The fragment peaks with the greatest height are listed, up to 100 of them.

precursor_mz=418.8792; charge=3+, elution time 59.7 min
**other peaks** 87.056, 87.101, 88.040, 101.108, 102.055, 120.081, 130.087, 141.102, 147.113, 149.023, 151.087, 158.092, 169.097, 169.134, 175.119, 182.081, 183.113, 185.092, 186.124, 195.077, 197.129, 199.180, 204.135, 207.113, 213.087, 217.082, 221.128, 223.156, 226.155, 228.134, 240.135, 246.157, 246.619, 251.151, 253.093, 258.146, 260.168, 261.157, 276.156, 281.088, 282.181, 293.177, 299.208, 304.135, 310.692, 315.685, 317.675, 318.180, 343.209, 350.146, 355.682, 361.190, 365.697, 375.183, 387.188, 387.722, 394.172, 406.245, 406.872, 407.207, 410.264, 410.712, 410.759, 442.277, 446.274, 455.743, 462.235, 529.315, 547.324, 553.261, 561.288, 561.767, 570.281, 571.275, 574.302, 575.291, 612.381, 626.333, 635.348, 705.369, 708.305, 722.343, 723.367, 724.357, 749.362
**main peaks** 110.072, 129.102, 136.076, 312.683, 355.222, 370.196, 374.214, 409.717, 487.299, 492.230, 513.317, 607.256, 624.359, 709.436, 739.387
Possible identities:
#1 LK[Carbamidomethyl]FTTDSEEK (75%)
#2 [Carbamidomethyl]-LKFTTDSEEK (15%)
These differ only in where the modification sits.
Source protein: 5'-3' exoribonuclease 1 (XRN1, P22147)
Location: 520-529
Taxon: Saccharomyces cerevisiae
Annotated peaks for the leading candidate: 147.113: y1 +K | 276.156: y2 +E | 492.230: y4 +SE | 246.619: y4++ | 607.256: y5 +D | 304.135: y5++ | 708.305: y6 +T | 571.275: y9++ +K[Carbamidomethyl]FT | 299.208: b2 +LK[Carbamidomethyl] | 446.274: b3 +F | 547.324: b4 +T | 129.102: y1-H2O | 130.087: y1-NH3 | 258.146: y2-H2O | 387.188: y3-H2O | 282.181: b2-NH3 | 141.102: b2-H2O++ | 529.315: b4-H2O | 315.685: b5-H2O++ | 88.040: immonium D | 101.108: immonium K | 102.055: immonium E | 120.081: immonium F

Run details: Species: Saccharomyces cerevisiae. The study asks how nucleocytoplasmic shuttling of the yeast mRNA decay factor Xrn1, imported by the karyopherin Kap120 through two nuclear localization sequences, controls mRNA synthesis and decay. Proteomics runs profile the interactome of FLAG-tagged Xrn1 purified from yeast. Conditions of this sample: treatment: anti-FLAG pull-down (bait Xrn1-FLAG); extract: SDS-PAGE in-gel tryptic digest. Enzyme: trypsin. Fragmentation by HCD; spectra measured on Q Exactive.